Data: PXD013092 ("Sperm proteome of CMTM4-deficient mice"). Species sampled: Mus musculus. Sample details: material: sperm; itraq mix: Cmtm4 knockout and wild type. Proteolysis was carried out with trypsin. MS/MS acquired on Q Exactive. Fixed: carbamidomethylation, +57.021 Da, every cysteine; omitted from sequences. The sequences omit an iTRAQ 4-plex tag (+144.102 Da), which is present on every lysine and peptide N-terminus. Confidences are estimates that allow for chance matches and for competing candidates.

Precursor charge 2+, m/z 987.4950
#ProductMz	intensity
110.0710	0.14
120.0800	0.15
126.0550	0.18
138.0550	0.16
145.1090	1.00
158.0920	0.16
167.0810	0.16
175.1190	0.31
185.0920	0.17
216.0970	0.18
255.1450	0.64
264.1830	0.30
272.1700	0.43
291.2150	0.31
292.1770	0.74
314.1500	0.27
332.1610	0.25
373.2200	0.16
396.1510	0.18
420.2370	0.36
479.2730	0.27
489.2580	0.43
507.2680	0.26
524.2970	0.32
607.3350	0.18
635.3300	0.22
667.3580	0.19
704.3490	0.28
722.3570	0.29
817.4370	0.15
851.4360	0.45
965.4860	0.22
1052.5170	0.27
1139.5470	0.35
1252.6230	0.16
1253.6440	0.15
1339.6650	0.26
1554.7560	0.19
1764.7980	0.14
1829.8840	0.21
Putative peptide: FQSQSLSSNPSFFTPR 0.99
Chemical formula: C86[13C]3H132N23[15N]O27; Monoisotopic mass: 1972.9765 Da; Error: -0.5 ppm; Matched intensity: 84%; Bond coverage: 13 of 15; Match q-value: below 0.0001; From protein: Acrosin-binding protein (Acrbp, Q3V140); Residues: 255-270; Residues whose order the peaks leave open: P10-S11
Assignments: y(1) at 175.12, y(2) at 272.17, y(3) at 373.22, y(5) at 667.36, y(7) at 851.44, y(8) at 965.49, y(9) at 1052.52, y(10) at 1139.55, y(11) at 1252.62, y(12) at 1339.67, y(14) at 1554.76, b(1) at 292.18, b(2) at 420.24, b(3) at 507.27, b(4) at 635.33, b(5) at 722.36, y(1)-NH3 at 158.09, y(2)-NH3 at 255.15, b(3)-H2O at 489.26, b(5)-H2O at 704.35, b(6)-H2O at 817.44, a(1) at 264.18, a(3) at 479.27, a(4) at 607.34, PS-H2O internal at 167.08, PS internal at 185.09, QS internal at 216.10, PSF-H2O internal at 314.15, PSF internal at 332.16, F immonium at 120.08, whole tag at 145.11